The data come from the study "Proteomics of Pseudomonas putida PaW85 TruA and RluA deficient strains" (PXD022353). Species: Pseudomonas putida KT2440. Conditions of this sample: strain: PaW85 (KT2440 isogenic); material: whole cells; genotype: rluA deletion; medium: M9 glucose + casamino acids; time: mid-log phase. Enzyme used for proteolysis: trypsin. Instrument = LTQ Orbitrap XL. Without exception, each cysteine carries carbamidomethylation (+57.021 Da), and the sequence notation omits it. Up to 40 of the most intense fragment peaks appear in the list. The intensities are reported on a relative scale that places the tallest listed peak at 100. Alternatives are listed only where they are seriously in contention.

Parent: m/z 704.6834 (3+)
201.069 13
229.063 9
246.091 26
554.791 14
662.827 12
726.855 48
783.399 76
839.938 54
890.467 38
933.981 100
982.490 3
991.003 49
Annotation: y9(2+) (554.791); y11(2+) +TD (662.827); y12(2+) +Q (726.855); y13(2+) +I (783.399); y14(2+) +L (839.938); y15(2+) +T (890.467); y16(2+) +S (933.981); y17(2+) +N (991.003); b2 +MN (246.091); y17-NH3(2+) (982.490); b2-NH3 (229.063)
Assignment: MNSTLIQTDRFALSETER, fairly high
Modified residues: none
Chemical formula: C88H146N26O32S
Monoisotopic mass: 2111.0317 Da
Precursor mass error: -1.6 ppm
Bond coverage: 8 of 17
Protein's organism: Pseudomonas putida
Observed mass: 2111.028 Da
Residues whose order the peaks leave open: T8-D9, R10-R18